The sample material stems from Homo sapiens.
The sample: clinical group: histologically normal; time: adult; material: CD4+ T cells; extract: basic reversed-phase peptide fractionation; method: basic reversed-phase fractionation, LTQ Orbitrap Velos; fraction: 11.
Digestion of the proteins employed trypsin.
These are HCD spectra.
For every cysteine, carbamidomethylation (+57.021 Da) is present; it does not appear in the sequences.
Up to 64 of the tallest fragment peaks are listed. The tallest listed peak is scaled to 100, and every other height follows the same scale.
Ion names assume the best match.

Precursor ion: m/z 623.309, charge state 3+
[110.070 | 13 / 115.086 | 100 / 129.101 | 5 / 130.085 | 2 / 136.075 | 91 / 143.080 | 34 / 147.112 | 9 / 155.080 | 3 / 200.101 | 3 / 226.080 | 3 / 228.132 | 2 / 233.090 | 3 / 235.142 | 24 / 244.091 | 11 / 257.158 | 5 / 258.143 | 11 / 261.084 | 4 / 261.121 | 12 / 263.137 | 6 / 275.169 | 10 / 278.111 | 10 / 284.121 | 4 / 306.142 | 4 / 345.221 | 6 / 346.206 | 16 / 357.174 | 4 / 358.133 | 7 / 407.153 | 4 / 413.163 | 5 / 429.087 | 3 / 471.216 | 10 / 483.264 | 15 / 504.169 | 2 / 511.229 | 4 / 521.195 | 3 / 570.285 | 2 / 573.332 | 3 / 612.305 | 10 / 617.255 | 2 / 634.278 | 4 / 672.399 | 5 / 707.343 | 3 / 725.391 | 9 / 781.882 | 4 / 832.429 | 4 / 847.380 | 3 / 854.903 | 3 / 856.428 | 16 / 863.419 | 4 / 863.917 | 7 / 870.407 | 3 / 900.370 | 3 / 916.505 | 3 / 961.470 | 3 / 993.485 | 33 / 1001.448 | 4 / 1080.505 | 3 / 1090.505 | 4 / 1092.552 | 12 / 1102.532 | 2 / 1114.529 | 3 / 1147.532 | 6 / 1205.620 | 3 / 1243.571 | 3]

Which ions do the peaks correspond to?
147.112,y_1 +K
275.169,y_2 +Q
346.206,y_3 +A
483.264,y_4 +H
612.305,y_5 +E
725.391,y_6 +I
856.428,y_7 +M
993.485,y_8 +H
1092.552,y_9 +V
781.882,y_13²⁺
863.419,y_14²⁺ +Y
143.080,b_1 +[Carbamyl]-V
306.142,b_2 +Y
129.101,y_1-H2O
130.085,y_1-NH3
257.158,y_2-H2O
258.143,y_2-NH3
854.903,y_14-NH3²⁺
115.086,a_1
200.101,internal AQ
226.080,internal NE-H2O
228.132,internal NL
244.091,internal NE
278.111,internal YN
357.174,internal ENL
358.133,internal NEN
407.153,internal YNE
471.216,internal NENL
511.229,internal HMIE
521.195,internal YNEN
110.070,imm(H)
136.075,imm(Y)
863.917,y_14²⁺ 13C

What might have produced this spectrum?
[Carbamyl]-VYNENLVHMIEHAQK (0.99)

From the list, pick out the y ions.
y1, y2, y3, y4, y5, y6, y7, y8, y9, y13 and y14.

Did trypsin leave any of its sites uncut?
There are none.

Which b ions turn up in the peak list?
b1 and b2.